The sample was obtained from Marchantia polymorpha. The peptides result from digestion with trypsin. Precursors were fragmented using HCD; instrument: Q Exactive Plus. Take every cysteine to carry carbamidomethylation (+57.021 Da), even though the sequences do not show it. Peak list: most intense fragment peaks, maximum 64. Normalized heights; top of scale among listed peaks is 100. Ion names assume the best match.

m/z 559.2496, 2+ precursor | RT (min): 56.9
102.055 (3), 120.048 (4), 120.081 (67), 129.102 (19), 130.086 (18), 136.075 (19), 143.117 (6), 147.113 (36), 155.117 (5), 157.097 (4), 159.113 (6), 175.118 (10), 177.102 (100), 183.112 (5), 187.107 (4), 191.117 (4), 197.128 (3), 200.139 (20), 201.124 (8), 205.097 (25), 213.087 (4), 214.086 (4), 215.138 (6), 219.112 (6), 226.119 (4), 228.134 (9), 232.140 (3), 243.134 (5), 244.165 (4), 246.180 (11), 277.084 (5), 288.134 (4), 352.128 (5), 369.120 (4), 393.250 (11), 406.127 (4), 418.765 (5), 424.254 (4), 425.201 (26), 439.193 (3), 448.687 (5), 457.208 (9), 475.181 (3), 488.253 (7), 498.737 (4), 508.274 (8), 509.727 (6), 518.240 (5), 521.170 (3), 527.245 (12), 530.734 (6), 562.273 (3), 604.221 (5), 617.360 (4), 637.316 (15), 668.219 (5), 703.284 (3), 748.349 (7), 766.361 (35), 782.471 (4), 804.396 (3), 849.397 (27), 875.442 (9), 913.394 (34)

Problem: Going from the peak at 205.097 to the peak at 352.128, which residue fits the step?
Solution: The distance between the peaks is 147.031, which fits the residue mass of methionine (M) with oxidation, 147.035.

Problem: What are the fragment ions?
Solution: 147.113 y1 +K | 246.180 y2 +V | 393.250 y3 +F | 508.274 y4 +D | 637.316 y5 +E | 766.361 y6 +E | 913.394 y7 +M[Oxidation] | 530.734 y8^2+ +F | 205.097 b2 +GF | 352.128 b3 +M[Oxidation] | 129.102 y1-18 | 130.086 y1-17 | 748.349 y6-18 | 849.397 y7-64 | 448.687 y7-17^2+ | 498.737 y8-64^2+ | 288.134 b3-64 | 177.102 a2 | 527.245 p-64^2+ | 277.084 internal-M[Oxidation]E | 406.127 internal-M[Oxidation]EE | 102.055 E immonium | 120.081 F immonium

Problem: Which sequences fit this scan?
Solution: GFM[Oxidation]EEDFVK [very high, 99%]

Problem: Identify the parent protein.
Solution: Serine hydroxymethyltransferase (AXG93_3384s1890, A0A176WFM8), residues 457 to 465.

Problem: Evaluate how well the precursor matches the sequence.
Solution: Calculation gives m/z 559.2472, hence an error of +4.4 ppm.

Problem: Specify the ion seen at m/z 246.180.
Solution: What appears at m/z 246.180 is y2, namely the last 2 residues (VK), charge 1+.